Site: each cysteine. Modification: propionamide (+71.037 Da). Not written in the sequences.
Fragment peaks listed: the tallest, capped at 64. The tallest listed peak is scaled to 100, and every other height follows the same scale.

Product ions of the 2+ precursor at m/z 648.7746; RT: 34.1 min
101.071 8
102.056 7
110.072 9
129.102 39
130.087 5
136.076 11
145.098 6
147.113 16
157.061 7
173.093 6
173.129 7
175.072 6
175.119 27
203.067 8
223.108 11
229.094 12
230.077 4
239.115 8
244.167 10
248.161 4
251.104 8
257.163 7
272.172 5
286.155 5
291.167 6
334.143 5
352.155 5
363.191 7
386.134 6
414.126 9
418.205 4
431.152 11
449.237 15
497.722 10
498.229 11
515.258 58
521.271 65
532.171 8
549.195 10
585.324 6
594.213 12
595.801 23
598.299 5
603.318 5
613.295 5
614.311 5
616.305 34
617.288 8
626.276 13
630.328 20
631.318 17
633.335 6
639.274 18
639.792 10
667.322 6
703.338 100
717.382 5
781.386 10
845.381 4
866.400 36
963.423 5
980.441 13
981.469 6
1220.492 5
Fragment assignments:
| m/z | ion |
|---|---|
| 175.119 | y1 +R |
| 418.205 | y3 +NE |
| 515.258 | y4 +P |
| 616.305 | y5 +T |
| 703.338 | y6 +S |
| 866.400 | y7 +Y |
| 980.441 | y8 +N |
| 203.067 | b2 +SD |
| 431.152 | b4 +NN |
| 594.213 | b5 +Y |
| 498.229 | y4-17 |
| 598.299 | y5-18 |
| 963.423 | y8-17 |
| 414.126 | b4-17 |
| 175.072 | a2 |
| 223.108 | internal YS-28 |
| 229.094 | internal NN |
| 230.077 | internal DN |
| 251.104 | internal YS |
| 102.056 | E immonium |
| 136.076 | Y immonium |
Call: SDNNYSTPNER (very high)
Chemical formula: C51H77N17O23; Theoretical neutral mass: 1295.5378 Da; Precursor mass error: -2.4 ppm; Matched intensity: 46%; Bond coverage: 8 of 10; Species: Homo sapiens; Neutral mass: 1295.535 Da

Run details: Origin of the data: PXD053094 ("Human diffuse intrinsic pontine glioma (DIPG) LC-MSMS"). Organism(s): Homo sapiens. The sample: material: anti-Flag immunoprecipitate from whole-cell lysate; extract: Flag affinity pull-down, SDS-PAGE gel bands. The proteins were cleaved with trypsin. The spectra come from Q Exactive HF, and fragmentation was by HCD.